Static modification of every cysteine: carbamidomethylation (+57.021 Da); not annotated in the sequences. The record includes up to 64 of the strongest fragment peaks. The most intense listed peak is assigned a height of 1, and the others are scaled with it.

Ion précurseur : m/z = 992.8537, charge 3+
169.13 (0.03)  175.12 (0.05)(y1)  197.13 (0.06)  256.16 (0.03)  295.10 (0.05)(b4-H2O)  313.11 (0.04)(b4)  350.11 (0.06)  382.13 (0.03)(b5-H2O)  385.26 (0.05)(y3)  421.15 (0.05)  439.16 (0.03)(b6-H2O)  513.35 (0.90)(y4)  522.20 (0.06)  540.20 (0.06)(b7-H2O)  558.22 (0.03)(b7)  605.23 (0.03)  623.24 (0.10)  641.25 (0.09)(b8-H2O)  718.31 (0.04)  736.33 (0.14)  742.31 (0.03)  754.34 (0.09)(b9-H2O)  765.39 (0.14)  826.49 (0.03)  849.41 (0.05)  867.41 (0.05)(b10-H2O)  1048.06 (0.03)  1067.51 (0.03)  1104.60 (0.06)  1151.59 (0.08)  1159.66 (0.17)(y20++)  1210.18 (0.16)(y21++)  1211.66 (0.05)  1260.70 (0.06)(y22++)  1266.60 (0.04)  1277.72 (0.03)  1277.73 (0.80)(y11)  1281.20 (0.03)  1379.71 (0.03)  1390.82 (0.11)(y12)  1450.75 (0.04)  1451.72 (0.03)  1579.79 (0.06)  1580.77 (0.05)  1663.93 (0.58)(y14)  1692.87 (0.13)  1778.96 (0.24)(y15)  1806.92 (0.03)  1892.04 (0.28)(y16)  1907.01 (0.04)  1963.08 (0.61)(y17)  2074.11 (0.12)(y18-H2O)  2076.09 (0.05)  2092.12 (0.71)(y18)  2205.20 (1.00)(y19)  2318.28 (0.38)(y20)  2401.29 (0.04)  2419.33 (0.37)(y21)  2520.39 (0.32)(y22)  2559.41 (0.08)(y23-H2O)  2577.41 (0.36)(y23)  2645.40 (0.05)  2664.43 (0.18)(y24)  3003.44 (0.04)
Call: D(-h2o)GSASGTTLLEALDCILPPTRPTDKPLR (tentative); alternatively DGS(-h2o)ASGTTLLEALDCILPPTRPTDKPLR (speculative)
The site of the modification is ambiguous.
Precursor neutral mass: 2975.539 Da

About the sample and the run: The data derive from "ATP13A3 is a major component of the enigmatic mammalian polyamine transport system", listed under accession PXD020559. The sample was taken from Cricetulus griseus. The sample: strain: CHO cells; material: cells; extract: membrane fraction. Proteins were proteolysed with trypsin. For these measurements the instrument was Q Exactive HF. Fragment peaks have been charge-reduced to 1+ wherever their charge could be determined.